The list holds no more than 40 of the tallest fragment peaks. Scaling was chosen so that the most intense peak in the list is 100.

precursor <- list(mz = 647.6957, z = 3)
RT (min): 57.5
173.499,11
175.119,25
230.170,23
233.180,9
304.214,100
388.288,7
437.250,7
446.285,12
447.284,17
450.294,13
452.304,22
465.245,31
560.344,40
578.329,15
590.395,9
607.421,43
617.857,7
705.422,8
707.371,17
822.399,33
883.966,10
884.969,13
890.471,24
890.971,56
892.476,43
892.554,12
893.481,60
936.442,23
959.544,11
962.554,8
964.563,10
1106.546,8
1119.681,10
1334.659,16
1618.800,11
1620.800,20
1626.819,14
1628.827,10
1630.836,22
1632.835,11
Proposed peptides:
1) (tmtpro)-C(cam)LEDNLGIDK(tmtpro)R (high, 99%)
Modifications: a TMTpro tag on the N-terminus, carbamidomethylation on C1 and a TMTpro tag on K10
Calculated mass: 1940.0646 Da
Error: +0.3 ppm
Share of listed intensity explained: 48%
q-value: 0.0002
Measured neutral mass: 1940.065 Da
Peaks accounted for:
ion	m/z
y1	175.119
y2	607.421
y2++	304.214
y5	892.554
y7	1119.681
y7++	560.344
y8++	617.857
b1	465.245
b2	578.329
b3	707.371
b4	822.399
b5	936.442
b7	1106.546
b9	1334.659
y2-NH3	590.395
y3-NH3	705.422
a1	437.250

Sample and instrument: Source organism: Rattus norvegicus. Experimental condition: material: whole brain. enzyme=trypsin. The peptide ions were fragmented by HCD; the mass spectrometer was Orbitrap Fusion.